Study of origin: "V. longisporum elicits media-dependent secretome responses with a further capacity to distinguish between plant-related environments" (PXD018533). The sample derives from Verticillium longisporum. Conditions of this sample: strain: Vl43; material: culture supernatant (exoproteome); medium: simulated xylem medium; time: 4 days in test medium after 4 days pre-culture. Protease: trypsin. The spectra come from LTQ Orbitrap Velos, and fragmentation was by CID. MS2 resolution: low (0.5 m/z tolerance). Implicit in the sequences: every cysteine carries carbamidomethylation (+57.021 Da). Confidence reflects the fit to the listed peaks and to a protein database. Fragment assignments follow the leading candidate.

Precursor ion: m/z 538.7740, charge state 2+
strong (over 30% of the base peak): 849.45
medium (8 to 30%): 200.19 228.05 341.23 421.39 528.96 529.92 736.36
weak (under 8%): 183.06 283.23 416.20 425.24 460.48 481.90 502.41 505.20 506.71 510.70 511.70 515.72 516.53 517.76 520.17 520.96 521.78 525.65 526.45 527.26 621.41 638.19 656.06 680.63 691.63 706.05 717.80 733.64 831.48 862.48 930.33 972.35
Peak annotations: y3 421.39, y4 520.17, y5 621.41, y6 736.36, y7 849.45, y8^2 481.90, b2 228.05, b3 341.23, b8 930.33, y7-H2O 831.48, a2 200.19, parent-H2O^2 529.92
Top hit: NIIDTVNCK [very strong]
Molecular formula: C44H77N13O16S; Mass error: +0.2 ppm; Intensity explained: 71%; Bond coverage: 7 of 8; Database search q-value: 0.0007; Protein's organism: Verticillium longisporum; Measured neutral mass: 1075.533 Da; Order not fixed by the main ion series: N7-C8